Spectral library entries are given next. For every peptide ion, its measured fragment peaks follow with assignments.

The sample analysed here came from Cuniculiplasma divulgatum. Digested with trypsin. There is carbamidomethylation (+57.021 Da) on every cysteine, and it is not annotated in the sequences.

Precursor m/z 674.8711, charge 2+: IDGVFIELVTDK
```
229.116, 3 (b_2)
243.131, 3
272.119, 1
286.138, 7 (b_3)
334.172, 2
339.198, 2
357.211, 3 (a_4)
363.185, 4 (y_3)
385.204, 4 (b_4)
390.198, 2 (internal-FIE)
417.209, 1
462.254, 3 (y_4)
503.285, 1 (internal-FIEL)
530.298, 5
532.280, 1 (b_5)
560.285, 1
575.335, 2 (y_5)
665.864, 2 (prec-H2O²⁺)
682.298, 2
684.815, 1
685.321, 1
693.846, 1
695.839, 4
697.301, 1
701.351, 2
703.780, 2
704.381, 4 (y_6)
718.062, 23
718.727, 16
723.805, 1
768.714, 2
783.671, 2
817.471, 6 (y_7)
840.744, 9
841.086, 3
964.539, 27 (y_8)
1120.621, 5 (y_10)
1173.495, 1
1235.662, 4 (y_11)
1348.734, 100 (prec)
```
Estimated confidence: 0.99